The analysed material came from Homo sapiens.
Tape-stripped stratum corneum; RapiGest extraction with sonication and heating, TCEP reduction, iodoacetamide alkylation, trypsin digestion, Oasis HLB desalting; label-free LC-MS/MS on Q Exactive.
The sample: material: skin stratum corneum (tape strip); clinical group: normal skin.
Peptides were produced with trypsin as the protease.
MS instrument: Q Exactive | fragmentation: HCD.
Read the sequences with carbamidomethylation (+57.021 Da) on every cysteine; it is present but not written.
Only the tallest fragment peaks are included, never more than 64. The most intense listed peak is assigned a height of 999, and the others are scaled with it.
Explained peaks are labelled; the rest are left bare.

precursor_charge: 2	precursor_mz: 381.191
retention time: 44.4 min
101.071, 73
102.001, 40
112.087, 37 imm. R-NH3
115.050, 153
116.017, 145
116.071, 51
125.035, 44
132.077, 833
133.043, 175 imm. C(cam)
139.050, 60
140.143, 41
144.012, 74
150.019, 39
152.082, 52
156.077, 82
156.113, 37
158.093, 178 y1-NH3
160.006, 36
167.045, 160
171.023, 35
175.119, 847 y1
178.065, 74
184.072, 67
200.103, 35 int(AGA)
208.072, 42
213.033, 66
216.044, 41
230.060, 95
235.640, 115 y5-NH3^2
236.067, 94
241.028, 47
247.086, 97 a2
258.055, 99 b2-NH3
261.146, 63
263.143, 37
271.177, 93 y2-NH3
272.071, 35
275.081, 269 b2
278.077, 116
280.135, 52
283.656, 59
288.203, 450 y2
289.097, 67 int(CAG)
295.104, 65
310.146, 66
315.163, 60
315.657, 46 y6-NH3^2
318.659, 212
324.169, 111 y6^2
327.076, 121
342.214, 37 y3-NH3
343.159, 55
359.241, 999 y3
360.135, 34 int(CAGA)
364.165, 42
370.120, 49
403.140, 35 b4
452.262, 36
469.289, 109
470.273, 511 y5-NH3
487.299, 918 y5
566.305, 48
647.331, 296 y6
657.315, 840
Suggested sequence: NCAGALR 75%